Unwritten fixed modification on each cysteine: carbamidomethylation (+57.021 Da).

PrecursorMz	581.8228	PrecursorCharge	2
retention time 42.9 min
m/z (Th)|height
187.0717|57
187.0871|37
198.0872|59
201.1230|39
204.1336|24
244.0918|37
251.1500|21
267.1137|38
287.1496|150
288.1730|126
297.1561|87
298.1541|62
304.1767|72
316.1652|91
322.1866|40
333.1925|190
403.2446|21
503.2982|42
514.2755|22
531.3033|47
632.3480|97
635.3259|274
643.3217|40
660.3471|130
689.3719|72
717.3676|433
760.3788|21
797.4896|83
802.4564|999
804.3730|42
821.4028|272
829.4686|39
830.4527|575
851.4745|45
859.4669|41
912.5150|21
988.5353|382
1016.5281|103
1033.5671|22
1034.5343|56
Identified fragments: y2 +WK = 333.1925 | y4 +GL = 503.2982 | y7 +VQE = 859.4669 | b2 +FR = 304.1767 | b3 +V = 403.2446 | b4 +Q = 531.3033 | b5 +E = 660.3471 | b6 +G = 717.3676 | b7 +L = 830.4527 | b8 +W = 1016.5281 | y2-NH3 = 316.1652 | b2-NH3 = 287.1496 | b4-NH3 = 514.2755 | b5-NH3 = 643.3217 | a5 = 632.3480 | a6 = 689.3719 | a7 = 802.4564 | a8 = 988.5353 | EG internal = 187.0717
Candidate sequences:
* FRVQEGLWK	0.99
Modifications: none | Theoretical neutral mass: 1161.6295 Da | Precursor error: +1.3 ppm | Matched intensity: 71% | Backbone bonds with an ion: 7 of 8 | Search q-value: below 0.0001 | From protein: Dynein heavy chain, cytoplasmic (LMXM_25_0980, E9AXH6) | Location: 1516-1524 | Residues the ladder does not order: F1-R2

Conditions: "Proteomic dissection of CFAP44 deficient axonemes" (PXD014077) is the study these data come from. Source species: Leishmania mexicana MHOM/GT/2001/U1103. Experimental condition: strain: MHOM/GT/2001/U1103 Cas9 T7; material: flagellar skeletons (axonemes) of promastigotes; genotype: parental (Cas9 T7); extract: detergent- and salt-insoluble flagellar skeleton fraction. Digested with trypsin. Spectra were recorded on Q Exactive using HCD fragmentation.